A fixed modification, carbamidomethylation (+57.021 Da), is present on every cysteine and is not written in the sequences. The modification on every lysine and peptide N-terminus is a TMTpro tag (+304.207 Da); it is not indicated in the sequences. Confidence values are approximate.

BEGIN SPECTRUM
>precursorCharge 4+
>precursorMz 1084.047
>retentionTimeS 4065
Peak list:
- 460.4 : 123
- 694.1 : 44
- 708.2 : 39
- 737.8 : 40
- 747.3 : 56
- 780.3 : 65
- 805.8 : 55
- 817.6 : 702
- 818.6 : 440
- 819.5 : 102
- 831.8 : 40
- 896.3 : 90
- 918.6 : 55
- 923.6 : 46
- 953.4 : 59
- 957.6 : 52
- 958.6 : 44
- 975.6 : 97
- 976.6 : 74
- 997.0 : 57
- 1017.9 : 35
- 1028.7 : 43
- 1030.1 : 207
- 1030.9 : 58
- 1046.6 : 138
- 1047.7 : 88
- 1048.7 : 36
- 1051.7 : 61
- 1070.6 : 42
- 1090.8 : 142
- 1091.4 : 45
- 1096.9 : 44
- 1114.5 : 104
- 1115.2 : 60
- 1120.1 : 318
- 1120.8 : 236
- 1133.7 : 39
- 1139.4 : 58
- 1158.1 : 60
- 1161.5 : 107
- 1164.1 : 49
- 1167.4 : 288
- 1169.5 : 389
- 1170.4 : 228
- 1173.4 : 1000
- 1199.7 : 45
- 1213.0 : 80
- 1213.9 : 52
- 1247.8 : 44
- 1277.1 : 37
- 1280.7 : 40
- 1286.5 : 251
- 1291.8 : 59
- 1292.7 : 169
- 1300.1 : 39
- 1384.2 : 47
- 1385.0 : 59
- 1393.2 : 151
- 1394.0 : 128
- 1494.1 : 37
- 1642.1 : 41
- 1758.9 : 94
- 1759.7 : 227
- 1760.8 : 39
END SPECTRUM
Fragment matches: y(4) 460.4, y(7) 817.6, y(8) 918.6, y(9) 975.6, y(10) 1046.6, b(7)^2 694.1, b(11)^2 896.3, b(14)^2 1070.6, b(15)^2 1120.1, b(16)^2 1169.5, b(21)^2 1393.2, b(23)^2 1494.1, b(29)^2 1758.9, y(9)-H2O 957.6, y(10)-H2O 1028.7, b(18)-H2O^2 1247.8, y(7) M+1 818.6, y(9) M+1 976.6, y(10) M+1 1047.7
Putative peptide: KTSTECASSTEN[Deamidated]SFVVSSSSVSNTTVAGTPPYPTSR
Chance of being right: 65%
Next best: something unlisted (35%)
Measured neutral mass: 4332.159 Da

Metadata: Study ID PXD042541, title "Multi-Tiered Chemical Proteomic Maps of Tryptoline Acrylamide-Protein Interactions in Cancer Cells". This sample is of Homo sapiens origin. Experimental condition: strain: Ramos; material: cells. Digestion: trypsin. Precursor fragmentation: CID. Expect fragment mass errors of up to 0.5 m/z.